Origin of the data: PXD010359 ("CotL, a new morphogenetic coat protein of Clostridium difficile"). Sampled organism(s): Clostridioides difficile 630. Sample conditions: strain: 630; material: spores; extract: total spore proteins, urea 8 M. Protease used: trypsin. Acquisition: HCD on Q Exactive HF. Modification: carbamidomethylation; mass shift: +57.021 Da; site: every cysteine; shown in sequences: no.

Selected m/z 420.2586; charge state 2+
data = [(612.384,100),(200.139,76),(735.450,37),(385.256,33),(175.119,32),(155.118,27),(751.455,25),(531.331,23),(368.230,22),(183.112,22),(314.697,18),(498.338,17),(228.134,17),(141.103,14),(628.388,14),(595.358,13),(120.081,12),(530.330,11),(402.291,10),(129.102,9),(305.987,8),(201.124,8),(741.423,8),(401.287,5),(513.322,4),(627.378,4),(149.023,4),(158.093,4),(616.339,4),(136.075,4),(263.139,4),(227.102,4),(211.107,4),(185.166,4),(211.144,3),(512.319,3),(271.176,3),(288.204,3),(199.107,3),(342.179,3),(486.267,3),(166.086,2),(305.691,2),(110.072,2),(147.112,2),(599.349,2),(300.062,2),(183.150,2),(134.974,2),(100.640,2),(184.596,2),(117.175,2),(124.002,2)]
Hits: {"NINLPLR": "secure, 99%"}
Calculated monoisotopic mass: 838.5025 Da; Precursor mass error: +0.2 ppm; Share of listed intensity explained: 51%; Species: Clostridioides difficile
Ion assignments:
  158.093 y1-NH3
  175.119 y1
  183.150 LP-CO internal
  200.139 a2
  211.107 b2-NH3
  211.144 LP internal
  228.134 b2
  271.176 y2-NH3
  288.204 y2
  342.179 b3
  368.230 y3-NH3
  385.256 y3
  498.338 y4
  595.358 y5-NH3
  612.384 y5